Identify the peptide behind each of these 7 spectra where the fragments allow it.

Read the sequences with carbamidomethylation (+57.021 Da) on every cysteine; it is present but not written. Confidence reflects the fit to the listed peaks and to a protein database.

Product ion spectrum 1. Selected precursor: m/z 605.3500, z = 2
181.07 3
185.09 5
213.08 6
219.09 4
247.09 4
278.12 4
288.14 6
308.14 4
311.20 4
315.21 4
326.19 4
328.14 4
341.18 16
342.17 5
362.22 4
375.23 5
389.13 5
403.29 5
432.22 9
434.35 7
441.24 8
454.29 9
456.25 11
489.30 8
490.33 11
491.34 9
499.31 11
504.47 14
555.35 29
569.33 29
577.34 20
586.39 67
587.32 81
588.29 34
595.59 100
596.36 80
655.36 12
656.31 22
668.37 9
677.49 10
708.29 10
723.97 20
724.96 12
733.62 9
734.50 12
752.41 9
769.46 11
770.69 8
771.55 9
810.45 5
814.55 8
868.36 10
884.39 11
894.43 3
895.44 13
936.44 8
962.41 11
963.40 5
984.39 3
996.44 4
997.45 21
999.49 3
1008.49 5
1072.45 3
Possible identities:
* VILDLTPNYR(+6.02) (prob. 99%)
Intensity explained: 18% | Precursor neutral mass: 1208.685 Da
Ion assignments:
181.07 3 y1
185.09 5 a2
213.08 6 b2
219.09 4 unassigned
247.09 4 unassigned
278.12 4 unassigned
288.14 6 unassigned
308.14 4 b3-H2O
311.20 4 unassigned
315.21 4 unassigned
326.19 4 unassigned
328.14 4 unassigned
341.18 16 unassigned
342.17 5 unassigned
362.22 4 unassigned
375.23 5 unassigned
389.13 5 unassigned
403.29 5 unassigned
432.22 9 unassigned
434.35 7 unassigned
441.24 8 b4
454.29 9 unassigned
456.25 11 unassigned
489.30 8 unassigned
490.33 11 unassigned
491.34 9 unassigned
499.31 11 y8 2+
504.47 14 unassigned
555.35 29 y4
569.33 29 unassigned
577.34 20 unassigned
586.39 67 unassigned
587.32 81 unassigned
588.29 34 unassigned
595.59 100 unassigned
596.36 80 unassigned
655.36 12 b6
656.31 22 y5
668.37 9 unassigned
677.49 10 unassigned
708.29 10 unassigned
723.97 20 unassigned
724.96 12 unassigned
733.62 9 unassigned
734.50 12 b7-H2O
752.41 9 b7
769.46 11 y6
770.69 8 unassigned
771.55 9 unassigned
810.45 5 unassigned
814.55 8 unassigned
868.36 10 unassigned
884.39 11 y7
894.43 3 unassigned
895.44 13 unassigned
936.44 8 unassigned
962.41 11 unassigned
963.40 5 unassigned
984.39 3 unassigned
996.44 4 unassigned
997.45 21 y8
999.49 3 unassigned
1008.49 5 unassigned
1072.45 3 unassigned

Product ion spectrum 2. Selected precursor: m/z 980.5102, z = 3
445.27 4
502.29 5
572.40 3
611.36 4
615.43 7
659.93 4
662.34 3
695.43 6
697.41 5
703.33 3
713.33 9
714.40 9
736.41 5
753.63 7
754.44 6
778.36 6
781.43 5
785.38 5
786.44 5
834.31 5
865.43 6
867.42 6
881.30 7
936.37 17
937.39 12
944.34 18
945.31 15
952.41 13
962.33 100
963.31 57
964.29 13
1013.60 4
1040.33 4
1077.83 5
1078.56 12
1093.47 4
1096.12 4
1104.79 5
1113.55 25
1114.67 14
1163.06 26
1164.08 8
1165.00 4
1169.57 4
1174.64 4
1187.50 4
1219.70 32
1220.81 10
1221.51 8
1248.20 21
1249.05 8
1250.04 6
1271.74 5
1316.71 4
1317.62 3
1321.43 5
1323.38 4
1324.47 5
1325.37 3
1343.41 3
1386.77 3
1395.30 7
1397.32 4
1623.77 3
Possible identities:
* TGPAATTLPDGAAAESLVESSEVAVIGFFK(+4.03) (prob. 90%)
Intensity explained: 31% | Precursor neutral mass: 2938.509 Da
Ion assignments:
445.27 4 y3
502.29 5 y4
572.40 3 unassigned
611.36 4 unassigned
615.43 7 y5
659.93 4 unassigned
662.34 3 unassigned
695.43 6 unassigned
697.41 5 unassigned
703.33 3 unassigned
713.33 9 b8
714.40 9 unassigned
736.41 5 unassigned
753.63 7 unassigned
754.44 6 unassigned
778.36 6 unassigned
781.43 5 unassigned
785.38 5 y7
786.44 5 unassigned
834.31 5 unassigned
865.43 6 unassigned
867.42 6 unassigned
881.30 7 unassigned
936.37 17 unassigned
937.39 12 unassigned
944.34 18 y18 2+
945.31 15 unassigned
952.41 13 unassigned
962.33 100 unassigned
963.31 57 unassigned
964.29 13 unassigned
1013.60 4 y9
1040.33 4 unassigned
1077.83 5 unassigned
1078.56 12 unassigned
1093.47 4 unassigned
1096.12 4 unassigned
1104.79 5 unassigned
1113.55 25 b24 2+
1114.67 14 unassigned
1163.06 26 b25 2+
1164.08 8 unassigned
1165.00 4 unassigned
1169.57 4 y11-H2O
1174.64 4 unassigned
1187.50 4 y11
1219.70 32 b26 2+
1220.81 10 unassigned
1221.51 8 unassigned
1248.20 21 b27 2+
1249.05 8 unassigned
1250.04 6 unassigned
1271.74 5 y25 2+
1316.71 4 y12
1317.62 3 y12 13C
1321.43 5 unassigned
1323.38 4 unassigned
1324.47 5 b15
1325.37 3 b15 13C
1343.41 3 unassigned
1386.77 3 unassigned
1395.30 7 b29 2+
1397.32 4 unassigned
1623.77 3 b18

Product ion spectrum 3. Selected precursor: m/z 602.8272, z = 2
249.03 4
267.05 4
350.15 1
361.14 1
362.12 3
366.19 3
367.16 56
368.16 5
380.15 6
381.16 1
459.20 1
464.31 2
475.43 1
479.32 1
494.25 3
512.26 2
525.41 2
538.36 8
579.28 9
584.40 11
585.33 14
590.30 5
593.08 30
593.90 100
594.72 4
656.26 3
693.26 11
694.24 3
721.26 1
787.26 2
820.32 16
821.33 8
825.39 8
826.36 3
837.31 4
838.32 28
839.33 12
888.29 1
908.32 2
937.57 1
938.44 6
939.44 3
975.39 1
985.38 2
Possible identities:
* EHIK(+4.03)NPDWR(+6.02) (prob. 99%)
Intensity explained: 74% | Precursor neutral mass: 1203.640 Da
Ion assignments:
249.03 4 b2-H2O
267.05 4 b2
350.15 1 unassigned
361.14 1 unassigned
362.12 3 b3-H2O
366.19 3 unassigned
367.16 56 y2
368.16 5 y2 13C
380.15 6 b3
381.16 1 b3 13C
459.20 1 unassigned
464.31 2 unassigned
475.43 1 unassigned
479.32 1 unassigned
494.25 3 b4-H2O
512.26 2 b4
525.41 2 unassigned
538.36 8 y8 2+
579.28 9 y4
584.40 11 unassigned
585.33 14 unassigned
590.30 5 unassigned
593.08 30 unassigned
593.90 100 precursor-H2O 2+
594.72 4 unassigned
656.26 3 unassigned
693.26 11 y5
694.24 3 y5 13C
721.26 1 unassigned
787.26 2 unassigned
820.32 16 b7-H2O
821.33 8 unassigned
825.39 8 y6
826.36 3 y6 13C
837.31 4 unassigned
838.32 28 b7
839.33 12 b7 13C
888.29 1 unassigned
908.32 2 unassigned
937.57 1 unassigned
938.44 6 y7
939.44 3 y7 13C
975.39 1 unassigned
985.38 2 unassigned

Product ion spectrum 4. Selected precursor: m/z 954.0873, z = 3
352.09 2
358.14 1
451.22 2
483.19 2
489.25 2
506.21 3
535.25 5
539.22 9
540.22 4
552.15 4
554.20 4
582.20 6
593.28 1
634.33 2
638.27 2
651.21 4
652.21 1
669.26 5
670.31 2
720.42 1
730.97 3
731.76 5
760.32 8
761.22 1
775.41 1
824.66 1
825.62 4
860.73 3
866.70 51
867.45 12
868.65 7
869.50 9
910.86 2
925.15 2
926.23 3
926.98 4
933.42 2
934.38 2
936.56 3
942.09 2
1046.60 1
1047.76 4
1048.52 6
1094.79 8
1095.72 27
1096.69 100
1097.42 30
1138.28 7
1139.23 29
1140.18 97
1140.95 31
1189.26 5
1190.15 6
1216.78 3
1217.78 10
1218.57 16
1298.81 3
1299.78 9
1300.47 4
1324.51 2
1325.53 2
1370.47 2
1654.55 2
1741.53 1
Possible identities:
* MMYGVSPWGDSPIDFEDSAHVPCPR(+10.01) (prob. 99%)
Intensity explained: 54% | Precursor neutral mass: 2859.240 Da
Ion assignments:
352.09 2 unassigned
358.14 1 unassigned
451.22 2 unassigned
483.19 2 b4
489.25 2 unassigned
506.21 3 unassigned
535.25 5 unassigned
539.22 9 y4
540.22 4 y4 13C
552.15 4 unassigned
554.20 4 a5
582.20 6 b5
593.28 1 unassigned
634.33 2 unassigned
638.27 2 unassigned
651.21 4 b6-H2O
652.21 1 b6-H2O 13C
669.26 5 b6
670.31 2 b6 13C
720.42 1 unassigned
730.97 3 unassigned
731.76 5 unassigned
760.32 8 unassigned
761.22 1 unassigned
775.41 1 unassigned
824.66 1 unassigned
825.62 4 y14 2+
860.73 3 unassigned
866.70 51 y23 3+
867.45 12 unassigned
868.65 7 unassigned
869.50 9 unassigned
910.86 2 unassigned
925.15 2 unassigned
926.23 3 y16 2+
926.98 4 unassigned
933.42 2 y8
934.38 2 unassigned
936.56 3 unassigned
942.09 2 unassigned
1046.60 1 unassigned
1047.76 4 unassigned
1048.52 6 y9
1094.79 8 unassigned
1095.72 27 unassigned
1096.69 100 y19 2+
1097.42 30 unassigned
1138.28 7 unassigned
1139.23 29 unassigned
1140.18 97 y20 2+
1140.95 31 unassigned
1189.26 5 unassigned
1190.15 6 unassigned
1216.78 3 unassigned
1217.78 10 y22 2+
1218.57 16 unassigned
1298.81 3 unassigned
1299.78 9 y23 2+
1300.47 4 unassigned
1324.51 2 unassigned
1325.53 2 unassigned
1370.47 2 unassigned
1654.55 2 unassigned
1741.53 1 unassigned

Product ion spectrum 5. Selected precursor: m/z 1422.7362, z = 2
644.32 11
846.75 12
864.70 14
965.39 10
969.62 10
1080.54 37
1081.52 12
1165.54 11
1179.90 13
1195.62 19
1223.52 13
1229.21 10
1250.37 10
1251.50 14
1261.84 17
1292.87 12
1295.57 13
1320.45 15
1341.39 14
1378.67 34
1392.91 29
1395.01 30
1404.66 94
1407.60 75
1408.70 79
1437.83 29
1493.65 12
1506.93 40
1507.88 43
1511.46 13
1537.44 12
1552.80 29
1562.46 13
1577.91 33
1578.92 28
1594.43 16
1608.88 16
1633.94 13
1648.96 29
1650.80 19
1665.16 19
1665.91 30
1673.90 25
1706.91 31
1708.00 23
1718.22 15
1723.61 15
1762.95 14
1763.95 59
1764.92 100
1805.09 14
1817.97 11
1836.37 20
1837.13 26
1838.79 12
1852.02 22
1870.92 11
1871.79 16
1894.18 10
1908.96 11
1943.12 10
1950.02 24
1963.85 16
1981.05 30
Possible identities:
* LYLN(+0.98)YDLLEEAVDLVSEYVDAVLGK (prob. 90%)
Intensity explained: 36% | Precursor neutral mass: 2843.458 Da
Ion assignments:
644.32 11 unassigned
846.75 12 unassigned
864.70 14 y8
965.39 10 unassigned
969.62 10 unassigned
1080.54 37 y10
1081.52 12 y10 13C
1165.54 11 unassigned
1179.90 13 unassigned
1195.62 19 unassigned
1223.52 13 unassigned
1229.21 10 unassigned
1250.37 10 unassigned
1251.50 14 unassigned
1261.84 17 unassigned
1292.87 12 y12
1295.57 13 unassigned
1320.45 15 unassigned
1341.39 14 unassigned
1378.67 34 unassigned
1392.91 29 unassigned
1395.01 30 unassigned
1404.66 94 unassigned
1407.60 75 unassigned
1408.70 79 unassigned
1437.83 29 b12
1493.65 12 unassigned
1506.93 40 y14
1507.88 43 y14 13C
1511.46 13 unassigned
1537.44 12 unassigned
1552.80 29 b13
1562.46 13 unassigned
1577.91 33 y15
1578.92 28 y15 13C
1594.43 16 unassigned
1608.88 16 unassigned
1633.94 13 unassigned
1648.96 29 b14-NH3
1650.80 19 unassigned
1665.16 19 unassigned
1665.91 30 b14
1673.90 25 unassigned
1706.91 31 y16
1708.00 23 y16 13C
1718.22 15 unassigned
1723.61 15 unassigned
1762.95 14 unassigned
1763.95 59 unassigned
1764.92 100 b15
1805.09 14 unassigned
1817.97 11 y17-H2O
1836.37 20 unassigned
1837.13 26 unassigned
1838.79 12 unassigned
1852.02 22 b16
1870.92 11 unassigned
1871.79 16 unassigned
1894.18 10 unassigned
1908.96 11 unassigned
1943.12 10 unassigned
1950.02 24 unassigned
1963.85 16 unassigned
1981.05 30 b17

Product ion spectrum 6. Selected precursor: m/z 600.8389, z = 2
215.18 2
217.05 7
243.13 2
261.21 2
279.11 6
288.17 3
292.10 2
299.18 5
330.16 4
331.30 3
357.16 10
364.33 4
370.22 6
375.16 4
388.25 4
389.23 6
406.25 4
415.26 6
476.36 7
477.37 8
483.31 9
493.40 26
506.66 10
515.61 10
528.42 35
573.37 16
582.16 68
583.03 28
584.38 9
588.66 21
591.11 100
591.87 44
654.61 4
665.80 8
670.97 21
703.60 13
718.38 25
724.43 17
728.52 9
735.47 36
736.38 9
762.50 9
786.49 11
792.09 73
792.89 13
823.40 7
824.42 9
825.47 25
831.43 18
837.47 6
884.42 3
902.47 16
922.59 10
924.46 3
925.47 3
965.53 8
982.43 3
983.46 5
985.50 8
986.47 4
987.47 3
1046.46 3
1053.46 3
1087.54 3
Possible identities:
* LGQALTEVYAK(+8.01) (prob. 90%)
Intensity explained: 12% | Precursor neutral mass: 1199.663 Da
Ion assignments:
215.18 2 unassigned
217.05 7 unassigned
243.13 2 unassigned
261.21 2 unassigned
279.11 6 unassigned
288.17 3 unassigned
292.10 2 unassigned
299.18 5 b3
330.16 4 unassigned
331.30 3 unassigned
357.16 10 unassigned
364.33 4 unassigned
370.22 6 b4
375.16 4 unassigned
388.25 4 unassigned
389.23 6 y3
406.25 4 unassigned
415.26 6 unassigned
476.36 7 unassigned
477.37 8 unassigned
483.31 9 b5
493.40 26 unassigned
506.66 10 unassigned
515.61 10 unassigned
528.42 35 unassigned
573.37 16 unassigned
582.16 68 unassigned
583.03 28 unassigned
584.38 9 b6
588.66 21 unassigned
591.11 100 unassigned
591.87 44 unassigned
654.61 4 unassigned
665.80 8 unassigned
670.97 21 unassigned
703.60 13 unassigned
718.38 25 y6
724.43 17 unassigned
728.52 9 unassigned
735.47 36 unassigned
736.38 9 unassigned
762.50 9 unassigned
786.49 11 unassigned
792.09 73 unassigned
792.89 13 unassigned
823.40 7 unassigned
824.42 9 unassigned
825.47 25 unassigned
831.43 18 y7
837.47 6 unassigned
884.42 3 y8-H2O
902.47 16 y8
922.59 10 unassigned
924.46 3 unassigned
925.47 3 unassigned
965.53 8 unassigned
982.43 3 unassigned
983.46 5 unassigned
985.50 8 unassigned
986.47 4 unassigned
987.47 3 unassigned
1046.46 3 b10
1053.46 3 unassigned
1087.54 3 y10

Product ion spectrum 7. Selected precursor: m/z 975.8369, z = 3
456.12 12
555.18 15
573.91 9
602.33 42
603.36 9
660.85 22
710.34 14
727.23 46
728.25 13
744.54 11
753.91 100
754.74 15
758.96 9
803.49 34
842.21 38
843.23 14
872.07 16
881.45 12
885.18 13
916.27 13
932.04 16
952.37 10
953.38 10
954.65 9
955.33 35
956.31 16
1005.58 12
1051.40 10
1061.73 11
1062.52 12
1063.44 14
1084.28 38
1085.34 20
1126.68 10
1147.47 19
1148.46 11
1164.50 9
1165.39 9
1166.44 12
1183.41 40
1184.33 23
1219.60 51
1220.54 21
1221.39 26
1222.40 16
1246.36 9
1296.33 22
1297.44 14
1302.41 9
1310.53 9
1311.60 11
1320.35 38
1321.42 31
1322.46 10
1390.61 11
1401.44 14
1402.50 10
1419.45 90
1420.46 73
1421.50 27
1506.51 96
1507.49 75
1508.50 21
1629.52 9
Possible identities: not identified
Precursor neutral mass: 2924.489 Da

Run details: The sample originates from Homo sapiens. The study searches for cellular proteins that bind the interferon-induced antiviral protein MX2 in human 293T cells. Tagged MX2, MX1, the MX2 R11-13A mutant, GFP or GFP fused to the MX2 amino-terminal domain, or empty vector were over-expressed in cells labelled by 3-plex SILAC, affinity purified, pooled and compared by binding protein ratios. Proteins were digested with trypsin. Instrument = LTQ Orbitrap Velos. Fragment tolerance: 0.5 m/z.